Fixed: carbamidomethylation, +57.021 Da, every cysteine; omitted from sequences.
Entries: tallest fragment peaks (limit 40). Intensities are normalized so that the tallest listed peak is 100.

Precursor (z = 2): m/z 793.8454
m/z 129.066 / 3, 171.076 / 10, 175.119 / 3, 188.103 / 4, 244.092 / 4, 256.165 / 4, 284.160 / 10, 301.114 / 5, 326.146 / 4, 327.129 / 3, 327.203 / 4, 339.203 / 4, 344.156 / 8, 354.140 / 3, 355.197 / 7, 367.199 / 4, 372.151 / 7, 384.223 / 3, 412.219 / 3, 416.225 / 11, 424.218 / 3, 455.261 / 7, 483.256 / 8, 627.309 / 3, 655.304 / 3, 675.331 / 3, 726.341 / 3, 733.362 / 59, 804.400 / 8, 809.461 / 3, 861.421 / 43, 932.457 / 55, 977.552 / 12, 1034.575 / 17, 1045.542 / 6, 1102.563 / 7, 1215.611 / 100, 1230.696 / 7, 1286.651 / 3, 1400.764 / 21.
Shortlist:
* M(+15.99)M(+15.99)FDQNIEDVQGK	60%
Observed mass: 1585.676 Da
Marked peaks:
mz,ion
675.331,y6

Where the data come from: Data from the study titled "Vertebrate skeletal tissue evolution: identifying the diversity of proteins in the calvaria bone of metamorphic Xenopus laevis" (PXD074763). Organism of origin: Xenopus laevis. Enzymatic digestion was performed using trypsin. Note that the instrument was Q Exactive HF-X. Processing: isotope clusters collapsed and converted to charge 1; other peaks left as measured.